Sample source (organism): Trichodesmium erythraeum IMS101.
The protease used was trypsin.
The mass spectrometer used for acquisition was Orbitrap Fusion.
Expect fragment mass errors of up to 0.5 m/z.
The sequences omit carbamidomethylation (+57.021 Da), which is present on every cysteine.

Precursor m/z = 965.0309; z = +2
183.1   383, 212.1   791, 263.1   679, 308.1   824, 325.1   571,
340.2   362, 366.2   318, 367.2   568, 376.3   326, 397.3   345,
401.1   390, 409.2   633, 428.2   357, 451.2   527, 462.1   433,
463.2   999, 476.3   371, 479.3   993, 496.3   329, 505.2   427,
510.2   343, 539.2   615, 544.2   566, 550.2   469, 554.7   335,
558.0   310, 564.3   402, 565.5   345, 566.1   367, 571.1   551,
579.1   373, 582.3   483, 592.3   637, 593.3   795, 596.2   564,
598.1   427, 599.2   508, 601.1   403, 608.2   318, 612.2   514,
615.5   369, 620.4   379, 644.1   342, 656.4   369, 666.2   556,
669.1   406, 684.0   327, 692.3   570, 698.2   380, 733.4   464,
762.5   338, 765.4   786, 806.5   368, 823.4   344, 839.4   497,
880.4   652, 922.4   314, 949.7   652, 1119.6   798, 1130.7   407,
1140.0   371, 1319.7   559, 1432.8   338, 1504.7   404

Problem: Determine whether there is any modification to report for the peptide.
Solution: The answer is no.

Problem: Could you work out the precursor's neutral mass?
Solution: Evaluating 2 × (m/z − 1.00728) gives 1928.047 Da.

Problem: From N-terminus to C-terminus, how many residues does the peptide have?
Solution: Its length is 18 residues.

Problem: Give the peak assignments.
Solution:
376.3  y3 +TQK
463.2  y4 +S
592.3  y5 +E
806.5  y7 +TL
1119.6  y10 +ALE
1319.7  y12 +SL
1432.8  y13 +L
212.1  b2 +NP
325.1  b3 +L
308.1  b3-17
479.3  b5-18
593.3  b6-17

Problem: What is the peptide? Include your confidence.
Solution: NPLTALSLALETLESTQK, secure

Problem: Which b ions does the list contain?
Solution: b2 and b3.

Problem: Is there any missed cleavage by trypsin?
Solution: Zero missed sites.

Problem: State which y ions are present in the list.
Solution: y3, y4, y5, y7, y10, y12 and y13.

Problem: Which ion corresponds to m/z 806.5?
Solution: m/z 806.5 is due to y7, that is, the last 7 residues (TLESTQK), charge 1+.